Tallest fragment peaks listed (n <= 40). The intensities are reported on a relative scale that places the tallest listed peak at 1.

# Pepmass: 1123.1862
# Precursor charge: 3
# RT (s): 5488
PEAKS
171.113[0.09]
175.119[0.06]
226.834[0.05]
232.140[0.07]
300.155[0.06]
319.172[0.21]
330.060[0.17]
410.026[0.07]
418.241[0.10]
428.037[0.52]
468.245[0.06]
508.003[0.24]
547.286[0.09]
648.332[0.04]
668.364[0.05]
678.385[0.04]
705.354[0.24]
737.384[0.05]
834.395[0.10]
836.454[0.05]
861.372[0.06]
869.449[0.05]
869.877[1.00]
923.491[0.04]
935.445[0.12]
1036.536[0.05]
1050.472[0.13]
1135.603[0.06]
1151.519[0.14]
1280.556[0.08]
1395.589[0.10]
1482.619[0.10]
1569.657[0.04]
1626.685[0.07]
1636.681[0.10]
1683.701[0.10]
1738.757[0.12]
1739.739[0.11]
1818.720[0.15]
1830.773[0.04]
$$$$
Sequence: AVEPAPLTQEVSSVEFGGSSDETDTEGTEVSGR
Match confidence: 99%
Modified residues: none | Molecular formula: C139H219N37O60 | Precursor mass error: +4.3 ppm | Matched intensity: 45% | Bond coverage: 24 of 32 | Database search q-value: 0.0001 | Stretches of unproven order: A1-V2, P4-A5, P6-L7, T8-E10, S12-E15
Peak annotations:
mz,ion
705.354,y7
319.172,y3
1151.519,y11
1050.472,y10
935.445,y9
834.395,y8
1683.701,y17
1395.589,y13
418.241,y4
1482.619,y14
171.113,b2
547.286,y5
1280.556,y12
232.140,y2
1626.685,y16
468.245,b5
175.119,y1
300.155,b3
1135.603,b11
668.364,internal PLTQEV
1036.536,b10
1569.657,y15
1830.773,y18
678.385,b7
648.332,y6

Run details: The analysed material came from Escherichia coli. Sample conditions: material: cells. The protease here was trypsin. Fragmentation by HCD.